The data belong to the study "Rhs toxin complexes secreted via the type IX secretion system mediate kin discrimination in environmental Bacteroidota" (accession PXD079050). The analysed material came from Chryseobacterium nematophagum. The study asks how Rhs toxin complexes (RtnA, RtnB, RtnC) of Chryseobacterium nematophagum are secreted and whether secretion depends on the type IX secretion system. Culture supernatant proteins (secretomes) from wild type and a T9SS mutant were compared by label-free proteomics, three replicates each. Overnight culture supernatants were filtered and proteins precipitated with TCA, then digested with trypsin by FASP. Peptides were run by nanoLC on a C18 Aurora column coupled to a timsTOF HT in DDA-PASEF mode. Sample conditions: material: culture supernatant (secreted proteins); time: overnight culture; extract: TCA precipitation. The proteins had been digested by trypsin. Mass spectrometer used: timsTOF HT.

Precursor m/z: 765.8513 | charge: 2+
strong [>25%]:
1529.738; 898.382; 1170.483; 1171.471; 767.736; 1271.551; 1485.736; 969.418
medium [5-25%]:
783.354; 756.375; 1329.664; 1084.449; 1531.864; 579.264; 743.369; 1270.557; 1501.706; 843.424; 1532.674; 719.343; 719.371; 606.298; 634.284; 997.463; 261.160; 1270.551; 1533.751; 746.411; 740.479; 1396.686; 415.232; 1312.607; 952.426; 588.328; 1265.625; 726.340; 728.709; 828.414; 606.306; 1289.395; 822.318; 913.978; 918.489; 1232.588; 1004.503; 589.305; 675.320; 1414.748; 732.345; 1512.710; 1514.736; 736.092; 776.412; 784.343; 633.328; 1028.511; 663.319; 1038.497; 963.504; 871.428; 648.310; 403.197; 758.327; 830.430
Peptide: IFVSDAN[Deamidated]GFTEDSK (very high, 98%)
Formula: C67H99N15O26; Monoisotopic mass: 1529.6886 Da; Share of listed intensity explained: 22%; Cleavages seen: 8 of 13; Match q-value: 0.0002; Neutral mass: 1529.688 Da
Assignments: y(5) (579.264); y(6) (726.340); y(7) (783.354); y(8) (898.382); y(9) (969.418); y(10) (1084.449); y(11) (1171.471); y(12) (1270.551); b(2) (261.160); b(6) (633.328)